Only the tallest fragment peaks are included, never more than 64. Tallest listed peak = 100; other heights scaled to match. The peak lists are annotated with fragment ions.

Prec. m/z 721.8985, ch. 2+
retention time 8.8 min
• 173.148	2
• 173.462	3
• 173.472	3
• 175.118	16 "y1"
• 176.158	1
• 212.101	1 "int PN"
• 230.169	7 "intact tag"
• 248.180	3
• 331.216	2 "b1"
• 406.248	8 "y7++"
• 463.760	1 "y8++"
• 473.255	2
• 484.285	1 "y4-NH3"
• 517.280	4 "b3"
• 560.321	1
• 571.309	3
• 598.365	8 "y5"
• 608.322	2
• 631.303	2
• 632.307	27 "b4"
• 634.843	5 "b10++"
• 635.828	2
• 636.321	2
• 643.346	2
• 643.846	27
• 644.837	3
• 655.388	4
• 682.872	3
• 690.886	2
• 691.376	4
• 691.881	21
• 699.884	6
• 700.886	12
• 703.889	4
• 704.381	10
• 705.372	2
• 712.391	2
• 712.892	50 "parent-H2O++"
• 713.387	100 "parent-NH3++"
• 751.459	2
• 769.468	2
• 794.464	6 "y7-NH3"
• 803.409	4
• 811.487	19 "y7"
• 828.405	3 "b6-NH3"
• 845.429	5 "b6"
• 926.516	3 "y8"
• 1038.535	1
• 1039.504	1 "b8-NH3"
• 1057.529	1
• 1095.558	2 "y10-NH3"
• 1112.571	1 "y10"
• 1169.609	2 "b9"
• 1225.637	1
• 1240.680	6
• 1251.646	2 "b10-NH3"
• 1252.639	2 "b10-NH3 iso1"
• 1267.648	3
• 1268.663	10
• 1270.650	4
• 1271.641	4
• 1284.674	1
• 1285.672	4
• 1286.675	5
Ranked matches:
1. [+229.1629]-TGEN[+0.9840]GRPNIVR (very high, 99%)
PTMs: a TMT 6/10/11-plex tag on the N-terminus and deamidation on N4 | Theoretical neutral mass: 1441.7840 Da | Precursor error: -1.1 ppm | Explained intensity: 61% | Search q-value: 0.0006 | Protein's organism: Chaetomium thermophilum | Observed mass: 1441.782 Da | Stretches of unproven order: G2-E3, G5-R6, P7-I9

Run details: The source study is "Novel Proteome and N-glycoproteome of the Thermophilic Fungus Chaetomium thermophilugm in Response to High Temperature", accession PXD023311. Source organism: Thermochaetoides thermophila. Experimental condition: strain: CGMCC 3.17990; material: mycelium; medium: CCM medium; time: 3 days growth; temperature: 30, 50 and 55 °C mixed in one TMT set; fraction: 14. Proteolysis: trypsin. The instrument was Q Exactive Plus, and the fragmentation method was HCD.